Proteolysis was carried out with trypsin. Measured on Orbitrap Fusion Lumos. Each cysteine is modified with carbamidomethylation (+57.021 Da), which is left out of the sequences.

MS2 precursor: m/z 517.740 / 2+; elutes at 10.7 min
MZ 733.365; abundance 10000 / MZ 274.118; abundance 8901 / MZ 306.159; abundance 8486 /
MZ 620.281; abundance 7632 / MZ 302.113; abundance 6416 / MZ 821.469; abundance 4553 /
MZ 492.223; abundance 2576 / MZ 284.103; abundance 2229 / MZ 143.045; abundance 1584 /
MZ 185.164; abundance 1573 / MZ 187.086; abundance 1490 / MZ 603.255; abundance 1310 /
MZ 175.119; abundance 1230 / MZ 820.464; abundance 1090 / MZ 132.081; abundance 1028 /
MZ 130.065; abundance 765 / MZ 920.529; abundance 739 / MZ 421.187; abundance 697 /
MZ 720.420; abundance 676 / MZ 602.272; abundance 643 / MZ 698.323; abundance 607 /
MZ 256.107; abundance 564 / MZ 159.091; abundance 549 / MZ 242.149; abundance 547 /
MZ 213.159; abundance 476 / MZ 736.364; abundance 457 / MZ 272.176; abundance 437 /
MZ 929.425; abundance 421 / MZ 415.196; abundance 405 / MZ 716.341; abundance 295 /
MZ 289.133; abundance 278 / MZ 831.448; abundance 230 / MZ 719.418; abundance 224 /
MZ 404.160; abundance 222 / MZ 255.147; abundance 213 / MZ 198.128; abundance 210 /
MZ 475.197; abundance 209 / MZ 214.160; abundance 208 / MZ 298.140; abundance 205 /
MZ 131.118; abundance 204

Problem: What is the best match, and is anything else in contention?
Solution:
1) DWLQADMR, 99%

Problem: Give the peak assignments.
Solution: 159.091 immonium W, 175.119 y1, 242.149 LQ internal, 274.118 a2, 284.103 b2-H2O, 289.133 y2-NH3, 302.113 b2, 306.159 y2, 404.160 y3-NH3, 415.196 b3, 421.187 y3, 475.197 y4-NH3, 492.223 y4, 602.272 y5-H2O, 603.255 y5-NH3, 620.281 y5, 716.341 y6-NH3, 733.365 y6

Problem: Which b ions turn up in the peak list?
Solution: b2 and b3.

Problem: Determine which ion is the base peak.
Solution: mz=733.365; ion=y6; description=the last 6 residues (LQADMR), charge 1+